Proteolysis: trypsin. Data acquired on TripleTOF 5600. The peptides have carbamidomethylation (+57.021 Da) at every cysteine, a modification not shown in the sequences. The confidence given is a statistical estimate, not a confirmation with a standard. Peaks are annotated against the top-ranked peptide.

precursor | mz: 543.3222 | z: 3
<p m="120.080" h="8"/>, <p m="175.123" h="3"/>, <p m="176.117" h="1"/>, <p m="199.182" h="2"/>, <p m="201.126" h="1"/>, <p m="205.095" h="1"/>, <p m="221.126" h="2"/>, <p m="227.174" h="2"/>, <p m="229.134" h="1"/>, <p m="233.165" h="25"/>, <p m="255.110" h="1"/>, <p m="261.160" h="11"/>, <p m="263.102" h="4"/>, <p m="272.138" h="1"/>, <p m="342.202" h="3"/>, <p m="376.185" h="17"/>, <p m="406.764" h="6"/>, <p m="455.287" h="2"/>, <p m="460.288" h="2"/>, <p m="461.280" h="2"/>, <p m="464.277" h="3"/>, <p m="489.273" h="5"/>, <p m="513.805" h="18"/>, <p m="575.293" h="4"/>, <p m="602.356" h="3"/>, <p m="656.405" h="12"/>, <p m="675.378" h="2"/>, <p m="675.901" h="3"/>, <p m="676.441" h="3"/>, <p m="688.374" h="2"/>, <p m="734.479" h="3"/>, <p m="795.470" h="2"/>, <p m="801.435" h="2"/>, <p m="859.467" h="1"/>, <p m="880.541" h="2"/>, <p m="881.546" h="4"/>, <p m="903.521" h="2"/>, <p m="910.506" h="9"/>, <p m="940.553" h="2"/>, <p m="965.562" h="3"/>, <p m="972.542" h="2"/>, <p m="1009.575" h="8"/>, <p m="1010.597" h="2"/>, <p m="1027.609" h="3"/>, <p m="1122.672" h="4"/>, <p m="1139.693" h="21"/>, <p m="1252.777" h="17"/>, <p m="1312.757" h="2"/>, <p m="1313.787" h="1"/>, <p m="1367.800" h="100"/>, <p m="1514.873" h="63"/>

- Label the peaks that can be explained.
  y4: 460.29
y6: 656.41
y7 2+: 406.76
y8 2+: 464.28
y9 2+: 513.81
y10: 1139.69
y11: 1252.78
y12: 1367.80
y13: 1514.87
b2: 261.16
b3: 376.19
b4: 489.27
b5: 602.36
b8: 972.54
y2-NH3: 229.13
y8-NH3: 910.51
y9-NH3: 1009.58
y10-NH3: 1122.67
y12-NH3 2+: 675.90
a2: 233.17
a4: 461.28
internal-LL-CO: 199.18
internal-LL: 227.17
internal-FD: 263.10
internal-DR: 272.14
internal-DLL: 342.20
imm. F: 120.08

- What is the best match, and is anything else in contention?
  IFDLLVDRPVTLAR (firm)

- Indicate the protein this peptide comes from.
  NADH dehydrogenase [ubiquinone] 1 beta subcomplex subunit 10 (A0A8D0R7A9), residues 159 to 172; number of other genes with the same peptide: 2.

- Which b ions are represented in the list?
  b2, b3, b4, b5 and b8.

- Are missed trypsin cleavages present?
  It has none.